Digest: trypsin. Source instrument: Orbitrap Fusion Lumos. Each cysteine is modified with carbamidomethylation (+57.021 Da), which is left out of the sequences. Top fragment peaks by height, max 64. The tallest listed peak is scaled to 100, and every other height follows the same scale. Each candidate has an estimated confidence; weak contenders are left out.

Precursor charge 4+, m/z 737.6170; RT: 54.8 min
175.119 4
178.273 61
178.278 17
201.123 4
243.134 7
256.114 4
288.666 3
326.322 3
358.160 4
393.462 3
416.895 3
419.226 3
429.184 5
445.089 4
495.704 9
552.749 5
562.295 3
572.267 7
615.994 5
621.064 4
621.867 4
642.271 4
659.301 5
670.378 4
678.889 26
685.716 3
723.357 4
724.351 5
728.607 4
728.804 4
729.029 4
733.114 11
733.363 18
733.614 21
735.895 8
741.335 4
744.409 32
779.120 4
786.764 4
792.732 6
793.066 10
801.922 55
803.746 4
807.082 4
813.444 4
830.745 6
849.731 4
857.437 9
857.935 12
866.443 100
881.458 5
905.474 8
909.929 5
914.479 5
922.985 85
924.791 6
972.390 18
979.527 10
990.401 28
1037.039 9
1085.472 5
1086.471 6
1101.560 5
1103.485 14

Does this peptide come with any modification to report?
No, there is none to report.

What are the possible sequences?
* QSELNSSEDILEDMNSNLQVLKRER: secure

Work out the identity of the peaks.
mz,ion
175.119,y1
621.867,y10^2
678.889,y11^2
744.409,y12^2
801.922,y13^2
866.443,y14^2
922.985,y15^2
979.527,y16^2
1037.039,y17^2
1101.560,y18^2
792.732,y20^3
830.745,y21^3
572.267,b5
659.301,b6
990.401,b9
1103.485,b10
670.378,y11-NH3^2
735.895,y12-NH3^2
857.437,y14-H2O^2
857.935,y14-NH3^2
914.479,y15-NH3^2
642.271,b6-NH3
972.390,b9-H2O
1085.472,b10-H2O
733.114,p-H2O^4
733.363,p-NH3^4
243.134,int. EL
358.160,int. EDI
733.614,p-NH3^4 isotope
793.066,y20^3 isotope
1086.471,b10-H2O isotope

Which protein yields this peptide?
Structural maintenance of chromosomes protein 1 (SMC1, P32908), residues 899 to 923.

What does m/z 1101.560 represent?
The peak at m/z 1101.560 is the ion y18^2, which here means the last 18 residues (EDILEDMNSNLQVLKRER), charge 2+.